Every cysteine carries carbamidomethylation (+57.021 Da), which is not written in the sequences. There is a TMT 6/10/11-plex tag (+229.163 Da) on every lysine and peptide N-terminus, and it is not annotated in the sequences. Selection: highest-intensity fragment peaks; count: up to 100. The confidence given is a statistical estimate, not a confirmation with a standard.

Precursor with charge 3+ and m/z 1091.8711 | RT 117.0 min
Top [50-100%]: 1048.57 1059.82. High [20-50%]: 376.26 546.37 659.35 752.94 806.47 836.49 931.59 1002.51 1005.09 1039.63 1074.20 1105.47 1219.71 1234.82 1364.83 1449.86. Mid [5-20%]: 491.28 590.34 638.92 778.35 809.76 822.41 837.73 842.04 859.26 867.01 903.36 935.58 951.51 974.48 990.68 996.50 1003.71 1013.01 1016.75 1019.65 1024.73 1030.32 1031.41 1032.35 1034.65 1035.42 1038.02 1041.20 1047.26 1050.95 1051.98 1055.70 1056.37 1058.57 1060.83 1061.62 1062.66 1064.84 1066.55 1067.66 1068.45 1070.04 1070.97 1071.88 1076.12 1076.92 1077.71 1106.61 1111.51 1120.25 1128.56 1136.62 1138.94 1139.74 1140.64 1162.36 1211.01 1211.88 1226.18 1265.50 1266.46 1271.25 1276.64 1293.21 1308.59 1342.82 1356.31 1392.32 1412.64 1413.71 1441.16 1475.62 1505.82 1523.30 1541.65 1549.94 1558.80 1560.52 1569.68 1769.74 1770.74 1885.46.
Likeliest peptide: SNDLFPVHHLDNNEFCPGDFVVDK - confident, 99%
Mass error: -1.6 ppm
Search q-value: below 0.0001
Source protein: (E3-independent) E2 ubiquitin-conjugating enzyme UBE2O (Ube2o, Q6ZPJ3)
Species: Mus musculus
Precursor neutral mass: 3272.591 Da
Ion assignments:
- y1, 376.26
- y2, 491.28
- b3, 546.37
- y3, 590.34
- b9 2+, 638.92
- b4, 659.35
- b11 2+, 752.94
- b5, 806.47
- b12 2+, 809.76
- y5, 836.49
- b13 2+, 867.01
- b6, 903.36
- b14 2+, 931.59
- y6, 951.51
- b7, 1002.51
- b15 2+, 1005.09
- b16-H2O 2+, 1076.12
- y8, 1105.47
- y8 iso1, 1106.61
- y17 2+, 1136.62
- b8, 1139.74
- b8 iso1, 1140.64
- b18 2+, 1162.36
- b19-NH3 2+ or b19-H2O 2+, 1211.01
- b19 2+, 1219.71
- y19 2+, 1234.82
- y9, 1265.50
- y9 iso1, 1266.46
- b9, 1276.64
- b20 2+, 1293.21
- y20 2+, 1308.59
- b21 2+, 1342.82
- y21 2+, 1364.83
- b22 2+, 1392.32
- y10, 1412.64
- y10 iso1, 1413.71
- b23-NH3 2+ or b23-H2O 2+, 1441.16
- b23 2+, 1449.86
- y11, 1541.65
- y13, 1769.74
- y13 iso1, 1770.74

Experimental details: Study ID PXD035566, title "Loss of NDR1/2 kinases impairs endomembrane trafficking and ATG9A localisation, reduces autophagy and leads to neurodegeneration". The sample was taken from Mus musculus. Sample conditions: strain: C57BL/6J background; material: hippocampus; time: postnatal day 20; extract: total proteome (phospho-enrichment flow-through), high-pH reversed-phase fraction; tmt mix: 5 control and 5 Ndr1/2 double knockout hippocampi; fraction: high-pH fraction 4. Digestion of the proteins employed trypsin. Fragment spectra were generated by CID and measured on Orbitrap Eclipse. Expect fragment mass errors of up to 0.5 m/z.